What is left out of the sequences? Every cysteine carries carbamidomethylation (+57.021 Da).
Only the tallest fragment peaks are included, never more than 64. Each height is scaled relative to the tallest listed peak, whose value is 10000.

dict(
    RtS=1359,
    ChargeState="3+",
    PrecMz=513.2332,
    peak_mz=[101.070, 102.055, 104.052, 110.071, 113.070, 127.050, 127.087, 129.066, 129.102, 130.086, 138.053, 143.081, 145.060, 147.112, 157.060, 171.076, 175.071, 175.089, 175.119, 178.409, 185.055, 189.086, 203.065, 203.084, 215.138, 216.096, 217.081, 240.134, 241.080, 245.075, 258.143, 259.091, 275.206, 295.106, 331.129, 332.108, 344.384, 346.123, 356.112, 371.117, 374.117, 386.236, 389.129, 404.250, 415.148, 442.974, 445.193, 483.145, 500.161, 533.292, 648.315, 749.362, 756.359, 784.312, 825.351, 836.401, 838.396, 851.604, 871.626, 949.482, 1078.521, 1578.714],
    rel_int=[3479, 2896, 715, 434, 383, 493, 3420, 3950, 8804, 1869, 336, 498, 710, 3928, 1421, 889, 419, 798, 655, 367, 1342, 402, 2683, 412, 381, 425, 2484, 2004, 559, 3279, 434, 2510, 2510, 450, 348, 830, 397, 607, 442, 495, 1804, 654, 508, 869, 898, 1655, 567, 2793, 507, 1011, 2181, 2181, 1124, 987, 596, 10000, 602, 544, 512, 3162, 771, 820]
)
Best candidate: AGSDEELSTDEEKK, very strong
Mods: none; Molecular formula: C61H100N16O30; Theoretical neutral mass: 1536.6791 Da; Bonds covered: 12 of 13; From protein: Chaperone protein HtpG (htpG, A0AA87NRT2); Precursor neutral mass: 1536.678 Da
Peak assignments: a2 at 101.070, imm E at 102.055, internal-GS-H2O at 127.050, b2 at 129.066, y1-H2O at 129.102, y1-NH3 at 130.086, internal-GS at 145.060, y1 at 147.112, internal-ST-H2O at 171.076, internal-SD-CO at 175.071, internal-SD-H2O at 185.055, internal-ST at 189.086, internal-SD at 203.065, b3 at 216.096, internal-TD at 217.081, internal-EE-H2O at 241.080, internal-DE at 245.075, y4-H2O++ at 258.143, internal-EE at 259.091, y2 at 275.206, b4 at 331.129, internal-SDE at 332.108, internal-TDE at 346.123, internal-DEE at 374.117, y3-H2O at 386.236, internal-GSDE at 389.129, y3 at 404.250, y4 at 533.292, y5 at 648.315, y6 at 749.362, y7 at 836.401, y8 at 949.482, y9 at 1078.521

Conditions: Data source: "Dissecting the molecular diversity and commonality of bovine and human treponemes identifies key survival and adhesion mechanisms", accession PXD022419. Experimental condition: material: cell pellet. Proteins were digested with trypsin. Measured on Q Exactive.